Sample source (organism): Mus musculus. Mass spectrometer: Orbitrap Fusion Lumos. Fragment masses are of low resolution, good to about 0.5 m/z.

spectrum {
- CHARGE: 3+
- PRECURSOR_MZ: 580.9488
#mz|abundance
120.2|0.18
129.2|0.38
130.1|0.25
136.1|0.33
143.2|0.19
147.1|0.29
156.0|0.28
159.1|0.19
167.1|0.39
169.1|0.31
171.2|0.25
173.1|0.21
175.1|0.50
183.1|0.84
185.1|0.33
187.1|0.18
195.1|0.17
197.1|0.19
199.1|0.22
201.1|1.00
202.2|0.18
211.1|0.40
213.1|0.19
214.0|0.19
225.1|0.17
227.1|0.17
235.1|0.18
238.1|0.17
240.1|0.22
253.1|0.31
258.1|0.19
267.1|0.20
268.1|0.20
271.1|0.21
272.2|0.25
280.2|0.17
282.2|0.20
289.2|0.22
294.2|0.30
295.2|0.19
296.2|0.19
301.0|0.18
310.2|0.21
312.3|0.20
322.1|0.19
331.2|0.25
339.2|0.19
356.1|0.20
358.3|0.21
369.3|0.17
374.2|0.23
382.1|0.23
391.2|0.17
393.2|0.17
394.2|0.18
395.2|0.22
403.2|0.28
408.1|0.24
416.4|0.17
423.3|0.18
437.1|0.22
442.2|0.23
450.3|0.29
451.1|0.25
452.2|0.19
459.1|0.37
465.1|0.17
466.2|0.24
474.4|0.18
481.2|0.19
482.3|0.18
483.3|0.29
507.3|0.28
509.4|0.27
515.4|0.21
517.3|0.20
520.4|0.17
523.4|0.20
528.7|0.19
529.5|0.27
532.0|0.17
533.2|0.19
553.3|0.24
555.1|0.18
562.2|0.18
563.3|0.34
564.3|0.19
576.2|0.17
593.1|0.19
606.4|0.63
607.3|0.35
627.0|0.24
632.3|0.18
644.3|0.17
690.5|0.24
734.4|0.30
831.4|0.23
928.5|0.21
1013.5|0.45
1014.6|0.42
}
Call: EVGSSGLLS[Phospho]PQFQGVR [firm, 98%]
Elemental formula: C72H118N21O27P; Precursor mass error: +0.1 ppm; Order not fixed by the main ion series: E1-G6, L7-S9, G14-V15
Assigned peaks:
* 120.2 = imm(F)
* 175.1 = y1+
* 201.1 = a2+
* 211.1 = b2-H2O+
* 258.1 = a3+
* 268.1 = b3-H2O+
* 331.2 = y3+
* 442.2 = b5-H2O+ or y4-NH3+
* 459.1 = y4+
* 517.3 = b6+
* 606.4 = y5+
* 734.4 = y6+
* 831.4 = y7+